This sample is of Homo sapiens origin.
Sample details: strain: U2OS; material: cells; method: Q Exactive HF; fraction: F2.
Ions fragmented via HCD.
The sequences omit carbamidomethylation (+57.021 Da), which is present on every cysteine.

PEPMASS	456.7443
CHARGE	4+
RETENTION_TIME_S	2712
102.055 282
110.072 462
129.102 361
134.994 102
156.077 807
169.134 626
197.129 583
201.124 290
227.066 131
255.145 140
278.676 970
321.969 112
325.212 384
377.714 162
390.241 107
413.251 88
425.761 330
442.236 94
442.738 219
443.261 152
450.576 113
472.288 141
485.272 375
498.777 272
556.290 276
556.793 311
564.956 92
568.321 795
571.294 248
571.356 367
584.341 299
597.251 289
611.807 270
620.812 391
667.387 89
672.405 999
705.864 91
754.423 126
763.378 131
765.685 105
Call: LGKDAVEDLESVGKGAVH
Confidence: very strong
Mass error: +3.1 ppm
Cleavages seen: 12 of 17
Source protein: Dermcidin (DCD, P81605)
Position in protein: 83-100
Neutral mass: 1822.948 Da
Stretches of unproven order: L1-K3, G13-A16
Explained peaks:
102.055,immonium E
110.072,immonium H
156.077,y1+
255.145,y2+
377.714,y8++
442.236,y9++
485.272,b5+
498.777,y10++
556.290,y11++
556.793,y11++ iso1
568.321,y6+
584.341,b6+
611.807,y12-H2O++
620.812,y12++
667.387,y7+
705.864,y14++
754.423,y8+
763.378,y15++